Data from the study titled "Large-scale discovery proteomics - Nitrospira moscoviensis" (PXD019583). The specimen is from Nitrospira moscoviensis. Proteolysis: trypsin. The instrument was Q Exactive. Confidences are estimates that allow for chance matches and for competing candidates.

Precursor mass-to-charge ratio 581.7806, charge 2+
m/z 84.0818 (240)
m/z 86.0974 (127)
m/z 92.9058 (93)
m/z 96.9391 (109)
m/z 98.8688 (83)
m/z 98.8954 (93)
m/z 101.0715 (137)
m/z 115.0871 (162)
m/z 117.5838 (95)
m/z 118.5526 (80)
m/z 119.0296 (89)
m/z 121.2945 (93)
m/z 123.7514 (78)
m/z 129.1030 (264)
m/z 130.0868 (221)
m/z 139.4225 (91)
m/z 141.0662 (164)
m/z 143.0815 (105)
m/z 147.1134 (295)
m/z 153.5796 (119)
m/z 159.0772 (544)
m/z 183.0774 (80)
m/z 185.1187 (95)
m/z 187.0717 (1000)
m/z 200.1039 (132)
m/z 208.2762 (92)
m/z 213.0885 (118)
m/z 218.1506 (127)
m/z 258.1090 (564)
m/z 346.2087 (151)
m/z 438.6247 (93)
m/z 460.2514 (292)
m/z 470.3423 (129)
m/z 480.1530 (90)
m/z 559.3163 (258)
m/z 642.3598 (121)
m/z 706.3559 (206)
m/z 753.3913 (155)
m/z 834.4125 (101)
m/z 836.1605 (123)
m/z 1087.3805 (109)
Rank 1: GEAAQM(ox)VNQAK
Assignment confidence: 99%
Alternative assignments: none
Formula: C46H79N15O18S
Error: +1.6 ppm
Explained intensity: 67%
Bonds covered: 9 of 10
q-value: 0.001
Protein: Protein HflK (hflK, A0A0K2GI56)
Residues whose order the peaks leave open: G1-E2
Identified fragments: [(84.0818, "imm. K-NH3"), (101.0715, "imm. Q"), (115.0871, "internal AA-CO"), (129.1030, "y1-H2O"), (130.0868, "y1-NH3"), (143.0815, "internal AA"), (147.1134, "y1"), (159.0772, "a2"), (187.0717, "b2"), (200.1039, "internal AQ"), (218.1506, "y2"), (258.1090, "b3"), (346.2087, "y3"), (460.2514, "y4"), (559.3163, "y5"), (642.3598, "y6-CH4SO"), (706.3559, "y6"), (834.4125, "y7")]